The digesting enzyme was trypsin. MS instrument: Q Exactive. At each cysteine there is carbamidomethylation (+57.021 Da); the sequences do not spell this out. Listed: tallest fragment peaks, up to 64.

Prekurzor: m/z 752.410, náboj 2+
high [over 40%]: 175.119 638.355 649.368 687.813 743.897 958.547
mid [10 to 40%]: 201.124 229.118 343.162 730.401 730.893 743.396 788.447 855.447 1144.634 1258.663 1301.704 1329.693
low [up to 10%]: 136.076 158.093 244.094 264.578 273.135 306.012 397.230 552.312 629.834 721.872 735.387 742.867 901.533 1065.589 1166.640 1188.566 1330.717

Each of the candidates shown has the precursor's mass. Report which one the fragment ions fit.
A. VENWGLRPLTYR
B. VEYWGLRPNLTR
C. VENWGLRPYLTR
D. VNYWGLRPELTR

It's A: VENWGLRPLTYR. b and y ions with a match: 10 for A, 4 for B, 8 for C and 2 for D.

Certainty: 99%
Assignments:
mz,ion
638.36,y10^2+
175.12,y1
958.55,y8-17
649.37,y5
743.90,precursor-17^2+
229.12,b2
855.45,b7
1329.69,b11
1258.66,y10-17
1301.70,a11
743.40,precursor-18^2+
343.16,b3
1144.63,y9-17
201.12,a2
788.45,y6-17
901.53,y7-17
629.83,y10-17^2+
136.08,imm. Y
1166.64,b10
1065.59,b9
158.09,y1-17
552.31,y4
244.09,EN internal